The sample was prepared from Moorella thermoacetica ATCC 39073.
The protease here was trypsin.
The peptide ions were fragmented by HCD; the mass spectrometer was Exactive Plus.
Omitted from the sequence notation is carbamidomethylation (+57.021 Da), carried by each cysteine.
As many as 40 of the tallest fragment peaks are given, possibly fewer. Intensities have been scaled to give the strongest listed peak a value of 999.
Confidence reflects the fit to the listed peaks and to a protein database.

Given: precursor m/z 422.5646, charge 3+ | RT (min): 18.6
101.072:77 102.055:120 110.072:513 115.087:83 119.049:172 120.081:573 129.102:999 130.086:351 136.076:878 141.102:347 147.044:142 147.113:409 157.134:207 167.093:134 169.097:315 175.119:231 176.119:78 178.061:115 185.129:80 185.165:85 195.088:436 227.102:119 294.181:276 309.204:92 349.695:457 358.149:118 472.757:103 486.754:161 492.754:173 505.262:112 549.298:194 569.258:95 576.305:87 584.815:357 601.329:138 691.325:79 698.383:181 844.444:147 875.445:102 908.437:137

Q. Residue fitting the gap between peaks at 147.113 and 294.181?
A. gap=147.068; residue=phenylalanine (F); residue mass=147.068

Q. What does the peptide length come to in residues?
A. 11 amino acid residues.

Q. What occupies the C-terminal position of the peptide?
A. K (lysine).

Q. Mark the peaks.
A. 129.102 y1-H2O, 120.081 imm(F), 110.072 imm(H), 147.113 y1, 584.815 y10 2+, 130.086 y1-NH3, 141.102 a2, 169.097 b2, 294.181 y2, 549.298 y9 2+, 492.754 y8 2+, 486.754 b9 2+, 102.055 imm(E), 576.305 y10-NH3 2+

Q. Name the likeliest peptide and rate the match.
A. PAINHRGPEFK
Confidence in the match: 99%